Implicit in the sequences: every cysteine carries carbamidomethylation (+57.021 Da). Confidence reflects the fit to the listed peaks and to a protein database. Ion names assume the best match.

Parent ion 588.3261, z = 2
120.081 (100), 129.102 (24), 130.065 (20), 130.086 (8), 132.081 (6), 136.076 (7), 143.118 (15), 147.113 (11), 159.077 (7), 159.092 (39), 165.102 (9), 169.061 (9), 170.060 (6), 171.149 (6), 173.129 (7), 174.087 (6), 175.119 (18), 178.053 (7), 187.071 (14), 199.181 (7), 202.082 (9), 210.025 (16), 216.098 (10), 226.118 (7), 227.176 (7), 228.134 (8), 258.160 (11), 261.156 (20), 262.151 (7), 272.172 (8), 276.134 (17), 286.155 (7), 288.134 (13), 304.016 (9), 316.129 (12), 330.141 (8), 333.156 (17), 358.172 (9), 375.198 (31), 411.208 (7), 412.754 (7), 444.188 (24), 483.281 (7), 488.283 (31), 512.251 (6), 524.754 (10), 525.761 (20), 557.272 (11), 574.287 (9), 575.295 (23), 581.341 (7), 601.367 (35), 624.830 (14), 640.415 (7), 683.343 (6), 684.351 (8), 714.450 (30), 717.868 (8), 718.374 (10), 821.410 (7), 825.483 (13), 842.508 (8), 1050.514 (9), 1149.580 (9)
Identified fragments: y1 +K at 147.113 | y2 +N at 261.156 | y3 +N at 375.198 | y4 +L at 488.283 | y5 +L at 601.367 | y6 +L at 714.450 | y7 +Q at 842.508 | b2 +EG at 187.071 | y1-H2O at 129.102 | y1-NH3 at 130.086 | y3-NH3 at 358.172 | y7-NH3 at 825.483 | b2-H2O at 169.061 | b3-H2O at 316.129 | b4-H2O at 444.188 | b5-H2O at 557.272 | a2 at 159.077 | internal LL-CO at 199.181 | internal LL at 227.176 | internal LN at 228.134 | internal FQ at 276.134 | internal GFQ at 333.156 | immonium F at 120.081
Best match: EGFQLLLNNK (confidence 99%)
Intensity explained: 52%
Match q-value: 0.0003
Species: Homo sapiens
Neutral mass: 1174.638 Da
Order not shown by the fragments: E1-G2

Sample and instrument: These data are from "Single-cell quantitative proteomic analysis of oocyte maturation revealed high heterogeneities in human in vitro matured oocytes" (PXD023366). The sample was prepared from Homo sapiens. Recorded for this sample: material: oocyte (single cell); time: germinal vesicle stage; treatment: none (immature). Protease for the digest: trypsin. Fragmentation by HCD; spectra measured on Q Exactive HF.